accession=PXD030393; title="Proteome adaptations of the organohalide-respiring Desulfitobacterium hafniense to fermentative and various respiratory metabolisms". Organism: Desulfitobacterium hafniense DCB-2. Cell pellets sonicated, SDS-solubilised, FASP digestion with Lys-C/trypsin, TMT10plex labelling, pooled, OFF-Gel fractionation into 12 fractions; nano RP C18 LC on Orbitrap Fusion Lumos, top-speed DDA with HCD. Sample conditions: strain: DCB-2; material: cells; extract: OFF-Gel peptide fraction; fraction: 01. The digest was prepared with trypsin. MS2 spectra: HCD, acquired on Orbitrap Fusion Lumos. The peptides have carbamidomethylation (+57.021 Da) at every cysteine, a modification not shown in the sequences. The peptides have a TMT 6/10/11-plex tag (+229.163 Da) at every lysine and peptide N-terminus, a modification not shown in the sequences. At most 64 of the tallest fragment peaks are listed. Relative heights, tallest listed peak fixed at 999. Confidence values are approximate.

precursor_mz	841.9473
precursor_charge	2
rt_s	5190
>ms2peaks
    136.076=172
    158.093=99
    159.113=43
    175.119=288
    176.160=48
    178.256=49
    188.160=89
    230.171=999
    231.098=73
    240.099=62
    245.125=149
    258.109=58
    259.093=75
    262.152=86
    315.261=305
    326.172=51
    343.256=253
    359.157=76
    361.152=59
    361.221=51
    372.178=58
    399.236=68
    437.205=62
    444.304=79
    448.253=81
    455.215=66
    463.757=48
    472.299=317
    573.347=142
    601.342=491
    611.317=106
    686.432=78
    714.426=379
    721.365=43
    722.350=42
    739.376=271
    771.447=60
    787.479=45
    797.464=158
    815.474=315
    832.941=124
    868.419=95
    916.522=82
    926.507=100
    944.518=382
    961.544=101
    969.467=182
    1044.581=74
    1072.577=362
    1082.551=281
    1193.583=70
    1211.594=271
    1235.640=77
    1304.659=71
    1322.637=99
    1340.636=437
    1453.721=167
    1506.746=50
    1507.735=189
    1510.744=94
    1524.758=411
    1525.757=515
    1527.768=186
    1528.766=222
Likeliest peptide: IEELTEQYSVSR
Match confidence: 0.99
Modifications: only the fixed ones | Calculated mass: 1681.8726 Da | Error: +4.4 ppm | Intensity explained: 76% | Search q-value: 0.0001 | Observed mass: 1681.880 Da
Fragment matches: 136.08 imm Y | 158.09 y_1-NH3 | 175.12 y_1 | 230.17 cleaved tag | 231.10 TE internal | 240.10 EQ-H2O internal | 245.13 y_2-NH3 | 258.11 EQ internal | 259.09 EE internal | 262.15 y_2 | 315.26 a_1 | 343.26 b_1 | 359.16 TEQ internal | 361.22 y_3 | 372.18 EEL internal | 437.21 YSVS internal | 444.30 a_2 | 448.25 y_4 | 472.30 b_2 | 573.35 a_3 | 601.34 b_3 | 611.32 y_5 | 686.43 a_4 | 714.43 b_4 | 721.37 y_6-H2O | 722.35 y_6-NH3 | 739.38 y_6 | 787.48 a_5 | 797.46 b_5-H2O | 815.47 b_5 | 832.94 parent-H2O^2 | 868.42 y_7 | 916.52 a_6 | 926.51 b_6-H2O | 944.52 b_6 | 969.47 y_8 | 1044.58 a_7 | 1072.58 b_7 | 1082.55 y_9 | 1193.58 y_10-H2O | 1211.59 y_10 | 1235.64 b_8 | 1304.66 b_9-H2O | 1322.64 y_11-H2O | 1340.64 y_11